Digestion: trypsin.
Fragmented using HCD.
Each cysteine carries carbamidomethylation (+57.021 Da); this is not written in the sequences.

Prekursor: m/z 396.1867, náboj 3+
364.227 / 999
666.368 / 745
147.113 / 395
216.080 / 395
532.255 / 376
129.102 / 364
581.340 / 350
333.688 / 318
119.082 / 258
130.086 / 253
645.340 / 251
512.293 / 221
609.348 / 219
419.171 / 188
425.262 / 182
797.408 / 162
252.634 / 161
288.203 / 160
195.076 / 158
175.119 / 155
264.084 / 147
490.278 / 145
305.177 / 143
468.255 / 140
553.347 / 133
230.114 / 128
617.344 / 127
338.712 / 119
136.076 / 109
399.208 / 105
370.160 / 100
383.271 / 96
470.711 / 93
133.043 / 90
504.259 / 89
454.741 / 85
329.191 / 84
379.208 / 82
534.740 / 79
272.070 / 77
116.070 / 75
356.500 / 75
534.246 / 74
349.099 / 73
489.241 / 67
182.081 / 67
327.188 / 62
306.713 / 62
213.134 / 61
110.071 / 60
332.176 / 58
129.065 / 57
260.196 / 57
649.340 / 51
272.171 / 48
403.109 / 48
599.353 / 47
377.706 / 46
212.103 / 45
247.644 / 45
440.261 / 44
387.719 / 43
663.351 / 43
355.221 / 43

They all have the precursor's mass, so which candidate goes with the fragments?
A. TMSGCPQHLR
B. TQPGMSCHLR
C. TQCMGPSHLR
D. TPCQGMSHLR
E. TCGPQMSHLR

TQCMGPSHLR, labeled C.

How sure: very high, 99%
Labelled peaks:
* 175.119 = y1
* 288.203 = y2
* 425.262 = y3
* 213.134 = y3 2+
* 512.293 = y4
* 609.348 = y5
* 305.177 = y5 2+
* 666.368 = y6
* 333.688 = y6 2+
* 797.408 = y7
* 399.208 = y7 2+
* 230.114 = b2
* 247.644 = y4-H2O 2+
* 649.340 = y6-NH3
* 470.711 = y8-NH3 2+
* 534.246 = y9-H2O 2+
* 534.740 = y9-NH3 2+
* 212.103 = b2-H2O
* 349.099 = internal-CMG
* 110.071 = H immonium
* 133.043 = C(cam) immonium